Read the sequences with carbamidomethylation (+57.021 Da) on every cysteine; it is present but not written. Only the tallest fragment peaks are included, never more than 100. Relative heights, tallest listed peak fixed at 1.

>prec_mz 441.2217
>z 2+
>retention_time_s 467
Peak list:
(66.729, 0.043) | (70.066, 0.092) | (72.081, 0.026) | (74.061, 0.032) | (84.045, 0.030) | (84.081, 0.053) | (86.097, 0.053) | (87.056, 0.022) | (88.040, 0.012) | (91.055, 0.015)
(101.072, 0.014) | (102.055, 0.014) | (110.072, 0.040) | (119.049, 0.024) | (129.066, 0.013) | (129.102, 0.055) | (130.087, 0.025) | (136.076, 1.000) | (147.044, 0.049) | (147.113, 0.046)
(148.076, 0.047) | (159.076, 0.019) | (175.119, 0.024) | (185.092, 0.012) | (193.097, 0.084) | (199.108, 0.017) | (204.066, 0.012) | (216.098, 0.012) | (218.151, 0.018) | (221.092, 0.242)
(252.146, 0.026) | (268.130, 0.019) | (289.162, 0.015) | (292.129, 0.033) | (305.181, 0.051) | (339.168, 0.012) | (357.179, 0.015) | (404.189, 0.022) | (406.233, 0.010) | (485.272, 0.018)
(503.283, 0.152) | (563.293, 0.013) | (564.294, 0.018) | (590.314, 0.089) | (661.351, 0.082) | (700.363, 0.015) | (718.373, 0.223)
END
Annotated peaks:
y1+ +K 147.11
y2+ +A 218.15
y3+ +S 305.18
y4+ +T 406.23
y5+ +P 503.28
y5++ 252.15
y6+ +S 590.31
y7+ +A 661.35
y8+ +G 718.37
b2+ +YG 221.09
b3+ +A 292.13
y1-H2O+ 129.10
y1-NH3+ 130.09
y5-H2O+ 485.27
y8-H2O+ 700.36
a2+ 193.10
internal GA-CO 101.07
internal GA 129.07
internal AS 159.08
internal SP 185.09
internal PT 199.11
internal GAS 216.10
internal ASPT 357.18
Imm-P 70.07
Imm-T 74.06
Imm-K-NH3 84.08
Imm-Y 136.08
First choice: YGASPTSAK
How sure: 99%
Elemental formula: C38H60N10O14; Bond coverage: 8 of 8; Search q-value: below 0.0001; Species: Myxococcus xanthus; Residues the ladder does not order: none

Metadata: The sample is from Myxococcus xanthus DK 1622. Conditions of this sample: strain: DK1622 derivative. Proteins were digested with trypsin. Instrument for these spectra: Q Exactive.